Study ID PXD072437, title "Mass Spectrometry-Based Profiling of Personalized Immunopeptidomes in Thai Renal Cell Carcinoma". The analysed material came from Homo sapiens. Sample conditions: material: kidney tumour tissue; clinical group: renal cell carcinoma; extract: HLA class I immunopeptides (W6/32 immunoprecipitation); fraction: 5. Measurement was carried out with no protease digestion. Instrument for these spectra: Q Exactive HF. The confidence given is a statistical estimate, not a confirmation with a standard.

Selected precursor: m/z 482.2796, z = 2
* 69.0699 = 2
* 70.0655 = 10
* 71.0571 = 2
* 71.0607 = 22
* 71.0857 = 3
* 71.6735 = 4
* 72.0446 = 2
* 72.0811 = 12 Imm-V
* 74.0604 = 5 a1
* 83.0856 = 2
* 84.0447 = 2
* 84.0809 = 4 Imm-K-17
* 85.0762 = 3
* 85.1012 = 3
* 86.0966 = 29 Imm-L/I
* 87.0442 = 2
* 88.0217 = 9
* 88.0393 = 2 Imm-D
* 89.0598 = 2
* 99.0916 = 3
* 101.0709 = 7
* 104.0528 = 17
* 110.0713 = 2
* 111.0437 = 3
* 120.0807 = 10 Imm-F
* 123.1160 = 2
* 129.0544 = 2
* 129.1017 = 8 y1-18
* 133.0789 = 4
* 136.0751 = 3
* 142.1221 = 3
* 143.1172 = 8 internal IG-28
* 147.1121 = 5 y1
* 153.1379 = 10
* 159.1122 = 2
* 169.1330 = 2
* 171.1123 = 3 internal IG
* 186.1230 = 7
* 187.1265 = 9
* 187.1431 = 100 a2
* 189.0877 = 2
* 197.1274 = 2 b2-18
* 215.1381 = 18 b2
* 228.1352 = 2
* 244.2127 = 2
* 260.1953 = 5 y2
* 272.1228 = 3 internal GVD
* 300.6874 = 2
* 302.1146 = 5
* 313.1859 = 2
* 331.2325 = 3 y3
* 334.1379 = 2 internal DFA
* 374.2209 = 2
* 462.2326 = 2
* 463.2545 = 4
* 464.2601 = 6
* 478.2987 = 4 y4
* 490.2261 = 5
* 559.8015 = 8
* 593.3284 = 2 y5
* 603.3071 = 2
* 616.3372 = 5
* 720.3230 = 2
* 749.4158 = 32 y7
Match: TIGVDFALK
How sure: 99%
Modified residues: none; Calculated mass: 962.5437 Da; Precursor neutral mass: 962.545 Da; Residues the ladder does not order: T1-I2, G3-V4